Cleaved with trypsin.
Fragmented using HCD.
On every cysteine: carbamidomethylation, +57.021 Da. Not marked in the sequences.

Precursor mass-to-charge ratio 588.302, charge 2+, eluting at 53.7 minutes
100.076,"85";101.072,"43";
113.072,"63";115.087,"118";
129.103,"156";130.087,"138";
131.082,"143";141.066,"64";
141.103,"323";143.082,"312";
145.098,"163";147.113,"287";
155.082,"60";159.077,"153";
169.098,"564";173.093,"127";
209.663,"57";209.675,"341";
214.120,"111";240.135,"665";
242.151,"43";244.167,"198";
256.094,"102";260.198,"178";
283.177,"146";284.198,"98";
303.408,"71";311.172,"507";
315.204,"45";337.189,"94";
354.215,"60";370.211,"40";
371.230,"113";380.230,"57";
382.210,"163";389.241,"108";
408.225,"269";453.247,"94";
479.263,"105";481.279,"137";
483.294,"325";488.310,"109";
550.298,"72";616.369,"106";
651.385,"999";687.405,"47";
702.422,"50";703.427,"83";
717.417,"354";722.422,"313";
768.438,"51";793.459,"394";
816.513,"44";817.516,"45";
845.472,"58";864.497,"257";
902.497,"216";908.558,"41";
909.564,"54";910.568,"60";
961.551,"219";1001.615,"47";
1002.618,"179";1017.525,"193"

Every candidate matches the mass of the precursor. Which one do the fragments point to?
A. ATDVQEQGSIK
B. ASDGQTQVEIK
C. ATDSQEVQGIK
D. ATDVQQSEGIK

ASDGQTQVEIK, candidate B.

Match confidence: near certain
Peak identities: y1 +K (147.113), y2 +I (260.198), y3 +E (389.241), y4 +V (488.310), y5 +Q (616.369), y6 +T (717.417), y7 +Q (845.472), y8 +G (902.497), y9 +D (1017.525), b2 +AS (159.077), y1-H2O (129.103), y1-NH3 (130.087), y3-H2O (371.230), b2-H2O (141.066), b3-H2O (256.094), a2 (131.082), immonium Q (101.072)